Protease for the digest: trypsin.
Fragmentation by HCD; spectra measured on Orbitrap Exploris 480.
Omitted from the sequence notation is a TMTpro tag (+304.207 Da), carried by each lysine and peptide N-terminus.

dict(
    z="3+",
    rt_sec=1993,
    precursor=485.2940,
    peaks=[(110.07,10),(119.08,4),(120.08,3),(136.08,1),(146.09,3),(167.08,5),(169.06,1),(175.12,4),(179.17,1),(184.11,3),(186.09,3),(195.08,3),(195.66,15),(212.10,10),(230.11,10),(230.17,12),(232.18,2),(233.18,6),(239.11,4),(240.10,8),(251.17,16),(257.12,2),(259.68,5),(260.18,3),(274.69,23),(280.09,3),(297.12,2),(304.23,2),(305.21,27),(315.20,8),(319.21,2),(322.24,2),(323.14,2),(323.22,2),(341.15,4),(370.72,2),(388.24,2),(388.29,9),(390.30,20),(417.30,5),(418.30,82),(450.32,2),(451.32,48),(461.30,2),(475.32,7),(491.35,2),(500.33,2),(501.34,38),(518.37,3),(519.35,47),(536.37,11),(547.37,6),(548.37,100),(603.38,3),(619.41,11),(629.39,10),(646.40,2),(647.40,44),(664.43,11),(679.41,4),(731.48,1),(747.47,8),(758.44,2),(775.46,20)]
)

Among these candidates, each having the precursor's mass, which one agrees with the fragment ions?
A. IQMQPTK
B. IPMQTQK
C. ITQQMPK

(C)
b and y ions with a match: 2 for A, 3 for B and 8 for C.

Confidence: confident, 99%
What each peak is:
548.37	y2
418.30	b1
451.32	y1
519.35	b2
647.40	b3
501.34	b2-H2O
305.21	tag ion
274.69	y2++
390.30	a1
775.46	b4
619.41	a3
212.10	internal-TQ-H2O
230.11	internal-TQ
629.39	b3-H2O
747.47	a4
679.41	y3
491.35	a2
257.12	internal-QQ
758.44	b4-NH3